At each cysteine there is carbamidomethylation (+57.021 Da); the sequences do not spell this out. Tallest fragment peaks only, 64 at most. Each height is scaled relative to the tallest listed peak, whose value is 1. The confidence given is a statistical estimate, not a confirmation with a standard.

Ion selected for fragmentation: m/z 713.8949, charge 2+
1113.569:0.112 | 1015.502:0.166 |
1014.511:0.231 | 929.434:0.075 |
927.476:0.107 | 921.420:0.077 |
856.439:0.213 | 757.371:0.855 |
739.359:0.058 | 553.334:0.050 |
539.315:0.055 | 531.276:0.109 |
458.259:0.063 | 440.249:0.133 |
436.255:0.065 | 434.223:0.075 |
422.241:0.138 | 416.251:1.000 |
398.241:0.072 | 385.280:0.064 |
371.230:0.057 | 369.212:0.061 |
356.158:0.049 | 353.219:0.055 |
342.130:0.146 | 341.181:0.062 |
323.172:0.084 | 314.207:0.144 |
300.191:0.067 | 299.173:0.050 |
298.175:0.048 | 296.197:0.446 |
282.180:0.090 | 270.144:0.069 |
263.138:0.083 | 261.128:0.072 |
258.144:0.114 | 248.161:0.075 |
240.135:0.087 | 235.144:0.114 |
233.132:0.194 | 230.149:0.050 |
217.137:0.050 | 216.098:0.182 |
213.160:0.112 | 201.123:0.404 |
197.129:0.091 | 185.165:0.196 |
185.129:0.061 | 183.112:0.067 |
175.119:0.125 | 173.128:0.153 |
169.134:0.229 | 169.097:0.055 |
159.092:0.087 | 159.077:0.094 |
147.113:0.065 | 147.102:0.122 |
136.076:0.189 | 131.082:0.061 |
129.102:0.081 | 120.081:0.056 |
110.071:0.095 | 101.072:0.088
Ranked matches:
* ISIVSAVPEDPATK | firm
Molecular formula: C63H107N15O22
Monoisotopic mass: 1425.7715 Da
Mass error: +2.6 ppm
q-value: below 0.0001
Source protein: 5'-nucleotidase (CHLRE_03g180600v5, A0A2K3DXR8)
Protein positions: 310-323
Organism: Chlamydomonas reinhardtii
Observed mass: 1425.775 Da
Identified fragments:
129.102 → y1-H2O
131.082 → int(SA-CO)
147.113 → y1
159.077 → int(SA)
169.097 → int(PA)
169.134 → int(VP-CO)
173.128 → a2
183.112 → b2-H2O
185.165 → int(IV-CO)
197.129 → int(VP)
201.123 → b2
213.160 → int(IV)
230.149 → y2-H2O
240.135 → int(VSA-H2O)
248.161 → y2
258.144 → int(VSA)
270.144 → int(PAT)
282.180 → int(SIV-H2O)
296.197 → b3-H2O
300.191 → int(SIV)
314.207 → b3
342.130 → int(PED)
371.230 → int(IVSA)
398.241 → y4-H2O
416.251 → y4
531.276 → y5
553.334 → b6-H2O
739.359 → y7-H2O
757.371 → y7
856.439 → y8
927.476 → y9
1014.511 → y10
1113.569 → y11

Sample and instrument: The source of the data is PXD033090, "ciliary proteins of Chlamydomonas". The sample under study is from Chlamydomonas reinhardtii. Protease: trypsin. Acquired on Q Exactive HF with HCD.